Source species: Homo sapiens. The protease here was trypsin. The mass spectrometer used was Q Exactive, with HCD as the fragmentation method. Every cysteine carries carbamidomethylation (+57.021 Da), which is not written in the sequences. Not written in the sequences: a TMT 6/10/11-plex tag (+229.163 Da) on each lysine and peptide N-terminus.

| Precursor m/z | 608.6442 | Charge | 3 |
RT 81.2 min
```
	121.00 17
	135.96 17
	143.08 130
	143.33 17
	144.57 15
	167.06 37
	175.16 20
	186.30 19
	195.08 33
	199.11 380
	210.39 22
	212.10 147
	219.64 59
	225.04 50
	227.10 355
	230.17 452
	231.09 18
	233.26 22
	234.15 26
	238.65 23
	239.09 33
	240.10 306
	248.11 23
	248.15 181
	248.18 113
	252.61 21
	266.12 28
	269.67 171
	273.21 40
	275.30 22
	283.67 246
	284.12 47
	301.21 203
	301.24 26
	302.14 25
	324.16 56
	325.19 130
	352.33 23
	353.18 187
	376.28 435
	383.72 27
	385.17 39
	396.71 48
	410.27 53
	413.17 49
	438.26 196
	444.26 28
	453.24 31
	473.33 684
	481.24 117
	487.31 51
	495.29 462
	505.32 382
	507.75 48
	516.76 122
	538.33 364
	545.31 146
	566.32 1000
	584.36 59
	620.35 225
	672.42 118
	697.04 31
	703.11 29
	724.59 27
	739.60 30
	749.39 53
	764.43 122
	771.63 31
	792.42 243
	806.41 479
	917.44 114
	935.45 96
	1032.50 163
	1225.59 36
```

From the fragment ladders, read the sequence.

Neutral mass 1822.911 Da (precursor m/z 608.6442, 3+).

y ladder as read from the C-terminus, with water plus a proton (19.018) as the base:
y1 376.28: +357.26 = K(+229.16)
y2 505.32: +129.04 = E
y3 620.35: +115.03 = D
y4 749.39: +129.04 = E
y5 806.41: +57.02 = G
y6 935.45: +129.04 = E
y7 1032.50: +97.05 = P
Spacing between the final y ion and MH+: 791.42 = an open gap

Reading from the N-terminal end, the b series starts at a proton (1.007):
b1 301.21: +300.20 = A with the terminal +229.16
b2 438.26: +137.05 = H
b3 495.29: +57.03 = G
b4 566.32: +71.03 = A
b6 792.42: +226.10 = a gap that fits E + P (order open)

Together the steps give AHGA[gap 226.10]PEGEDEK, with each open stretch written as its mass.

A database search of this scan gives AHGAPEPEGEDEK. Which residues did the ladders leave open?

226.10 = PE (calculated 226.095)
Total: 1822.910 Da calculated, 1822.911 Da from the precursor.

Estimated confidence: 0.99
Labelled peaks:
internal-PE-CO: 199.11
b2^2: 219.64
internal-PE: 227.10
whole tag: 230.17
b3^2: 248.15
internal-HGA: 266.12
a1: 273.21
b4^2: 283.67
internal-PEG: 284.12
b1: 301.21
internal-PEP: 324.16
y1: 376.28
b6^2: 396.71
a2: 410.27
internal-EPEG: 413.17
b2: 438.26
y2-H2O: 487.31
b3: 495.29
y2: 505.32
y7-H2O^2: 507.75
y7^2: 516.76
a4: 538.33
b4: 566.32
y3: 620.35
y4: 749.39
a6: 764.43
b6: 792.42
y5: 806.41
y6-H2O: 917.44
y6: 935.45
y7: 1032.50